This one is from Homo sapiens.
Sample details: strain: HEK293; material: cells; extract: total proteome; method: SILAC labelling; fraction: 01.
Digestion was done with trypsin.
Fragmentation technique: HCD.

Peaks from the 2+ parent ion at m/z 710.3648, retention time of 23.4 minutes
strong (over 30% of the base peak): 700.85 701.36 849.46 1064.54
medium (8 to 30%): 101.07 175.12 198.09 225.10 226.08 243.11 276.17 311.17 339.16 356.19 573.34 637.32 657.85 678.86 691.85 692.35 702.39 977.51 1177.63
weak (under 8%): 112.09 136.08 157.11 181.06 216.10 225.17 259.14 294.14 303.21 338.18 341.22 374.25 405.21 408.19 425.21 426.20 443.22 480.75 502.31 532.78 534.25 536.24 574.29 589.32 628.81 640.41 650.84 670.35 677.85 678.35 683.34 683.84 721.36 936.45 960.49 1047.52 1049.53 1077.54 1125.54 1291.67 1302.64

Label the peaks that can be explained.
701.36 is parent-H2O 2+, 1064.54 is y9, 849.46 is y7, 243.11 is b2, 573.34 is y5, 977.51 is y8, 702.39 is y6, 1177.63 is y10, 225.10 is b2-H2O, 339.16 is b3-NH3, 226.08 is b2-NH3, 637.32 is b11 2+, 356.19 is b3, 198.09 is int. SQ-H2O, 101.07 is a1, 426.20 is b4-NH3, 502.31 is y4, 338.18 is b3-H2O, 960.49 is y8-NH3, 374.25 is y3, 532.78 is y9 2+, 1047.52 is y9-NH3, 216.10 is int. SQ, 425.21 is b4-H2O, 303.21 is y2, 589.32 is y10 2+, 480.75 is y8-NH3 2+, 112.09 is immonium R-NH3, 1291.67 is y11, 443.22 is b4

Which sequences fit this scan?
QNLSQFEAQARK
Certainty: 0.90

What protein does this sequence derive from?
Cleavage and polyadenylation specificity factor subunit 7 (CPSF7, Q8N684), residues 163 to 174.

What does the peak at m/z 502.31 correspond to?
The peak at m/z 502.31 is assigned to y4, which represents the last 4 residues (QARK), charge 1+.